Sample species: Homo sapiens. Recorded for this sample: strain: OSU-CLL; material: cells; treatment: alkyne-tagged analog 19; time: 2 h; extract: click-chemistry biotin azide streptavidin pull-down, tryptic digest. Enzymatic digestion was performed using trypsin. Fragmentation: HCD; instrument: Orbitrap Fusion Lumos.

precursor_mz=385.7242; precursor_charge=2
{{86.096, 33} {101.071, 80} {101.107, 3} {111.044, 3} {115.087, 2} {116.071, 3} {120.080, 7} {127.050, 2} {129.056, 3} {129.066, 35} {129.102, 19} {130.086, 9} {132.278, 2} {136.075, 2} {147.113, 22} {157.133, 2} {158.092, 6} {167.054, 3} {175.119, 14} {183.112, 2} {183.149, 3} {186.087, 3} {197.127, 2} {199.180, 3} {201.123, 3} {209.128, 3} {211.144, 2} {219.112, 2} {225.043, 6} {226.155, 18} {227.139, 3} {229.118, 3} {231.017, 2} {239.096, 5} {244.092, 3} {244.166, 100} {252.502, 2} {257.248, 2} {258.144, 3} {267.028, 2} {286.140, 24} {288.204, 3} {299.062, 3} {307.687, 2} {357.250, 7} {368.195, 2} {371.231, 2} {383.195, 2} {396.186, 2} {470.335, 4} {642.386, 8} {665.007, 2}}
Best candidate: GAGDLLPK
Probability correct: 99%
Not ruled out: none
Modified residues: none
Calculated mass: 769.4334 Da
Backbone bonds with an ion: 6 of 7
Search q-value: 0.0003
Protein's organism: Homo sapiens
Measured neutral mass: 769.434 Da
Order not shown by the fragments: G1-A2
Explained peaks: 147.113 y1; 244.166 y2; 357.250 y3; 470.335 y4; 642.386 y6; 129.066 b2; 186.087 b3; 129.102 y1-H2O; 130.086 y1-NH3; 226.155 y2-H2O; 227.139 y2-NH3; 396.186 b5-H2O; 101.071 a2; 158.092 a3; 183.149 int. LP-CO; 201.123 int. DL-CO; 211.144 int. LP; 229.118 int. DL; 244.092 int. AGD; 286.140 int. GDL; 86.096 L/I immonium; 101.107 K immonium